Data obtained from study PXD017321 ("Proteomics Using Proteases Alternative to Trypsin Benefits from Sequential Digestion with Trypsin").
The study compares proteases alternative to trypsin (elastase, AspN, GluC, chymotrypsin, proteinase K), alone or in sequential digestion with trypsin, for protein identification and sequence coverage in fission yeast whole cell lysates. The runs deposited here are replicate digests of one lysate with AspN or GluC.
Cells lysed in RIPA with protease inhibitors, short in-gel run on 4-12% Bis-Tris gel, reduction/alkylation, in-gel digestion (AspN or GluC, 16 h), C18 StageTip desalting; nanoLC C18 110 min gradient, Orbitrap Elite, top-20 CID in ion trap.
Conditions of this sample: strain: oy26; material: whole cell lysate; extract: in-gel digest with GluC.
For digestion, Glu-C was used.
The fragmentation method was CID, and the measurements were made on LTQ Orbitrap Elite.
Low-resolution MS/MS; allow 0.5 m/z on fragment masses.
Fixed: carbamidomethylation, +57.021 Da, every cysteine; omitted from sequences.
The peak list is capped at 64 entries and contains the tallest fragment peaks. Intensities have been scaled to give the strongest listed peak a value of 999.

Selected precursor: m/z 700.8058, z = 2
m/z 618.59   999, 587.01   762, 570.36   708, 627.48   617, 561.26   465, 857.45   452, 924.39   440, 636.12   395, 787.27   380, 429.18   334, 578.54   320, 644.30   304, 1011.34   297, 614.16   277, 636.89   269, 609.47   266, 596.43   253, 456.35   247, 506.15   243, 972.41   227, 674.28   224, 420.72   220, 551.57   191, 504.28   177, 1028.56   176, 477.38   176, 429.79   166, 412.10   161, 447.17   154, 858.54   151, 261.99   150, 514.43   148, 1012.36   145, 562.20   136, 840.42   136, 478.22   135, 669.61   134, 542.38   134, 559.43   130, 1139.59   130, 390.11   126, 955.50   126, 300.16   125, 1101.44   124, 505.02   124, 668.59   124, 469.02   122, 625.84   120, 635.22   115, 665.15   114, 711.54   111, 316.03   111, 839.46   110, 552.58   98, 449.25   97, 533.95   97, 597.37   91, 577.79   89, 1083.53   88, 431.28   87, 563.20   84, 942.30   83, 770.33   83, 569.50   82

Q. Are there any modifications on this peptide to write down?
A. Yes. Modification(s): acetylation on the N-terminus.

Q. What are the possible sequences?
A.
1) (+42.01)-ADAEDSRHSKNE 0.99

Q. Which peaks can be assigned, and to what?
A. 261.99 y2+, 300.16 b3+, 390.11 y3+, 429.18 b4+ or y7++, 570.36 b10++, 587.01 y10++, 614.16 y5+, 627.48 b11++, 644.30 y11++, 770.33 y6+, 787.27 b7+, 857.45 y7+, 858.54 y7+ M+1, 924.39 b8+, 972.41 y8+, 1011.34 b9+, 1012.36 b9+ M+1, 1101.44 y9+, 1139.59 b10+